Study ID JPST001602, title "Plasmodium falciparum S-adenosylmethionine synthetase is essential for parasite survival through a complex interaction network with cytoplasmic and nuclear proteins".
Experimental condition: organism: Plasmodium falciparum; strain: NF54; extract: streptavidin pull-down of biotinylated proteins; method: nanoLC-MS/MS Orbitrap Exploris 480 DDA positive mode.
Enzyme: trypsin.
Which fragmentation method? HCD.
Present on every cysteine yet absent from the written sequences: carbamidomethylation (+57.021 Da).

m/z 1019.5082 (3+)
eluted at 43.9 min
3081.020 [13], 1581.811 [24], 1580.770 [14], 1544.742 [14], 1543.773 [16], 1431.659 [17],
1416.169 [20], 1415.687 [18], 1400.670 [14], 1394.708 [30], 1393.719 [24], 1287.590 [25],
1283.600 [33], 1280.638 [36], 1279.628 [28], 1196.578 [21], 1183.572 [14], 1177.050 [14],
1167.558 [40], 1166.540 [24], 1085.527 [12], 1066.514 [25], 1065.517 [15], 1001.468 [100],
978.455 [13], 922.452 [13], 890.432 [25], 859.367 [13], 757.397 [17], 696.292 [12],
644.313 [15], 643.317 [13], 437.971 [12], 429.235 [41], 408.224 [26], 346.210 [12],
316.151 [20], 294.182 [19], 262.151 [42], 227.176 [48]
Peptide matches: {"LLSDIYSNEDHLLLFSNNANDFLNFK": "90%"}
Formula: C139H206N34O44 | Precursor mass error: +3.3 ppm | Bonds covered: 9 of 25
Peak assignments:
ion	m/z
y(2)	294.18
y(3)	408.22
y(10)	1196.58
y(11)	1283.60
y(13)	1543.77
y(24)++	1415.69
b(2)	227.18
b(4)	429.24
b(11)	1287.59
b(12)	1400.67
y(9)-NH3	1065.52
y(20)-H2O++	1167.56
b(16)-NH3++	922.45
internal LSD	316.15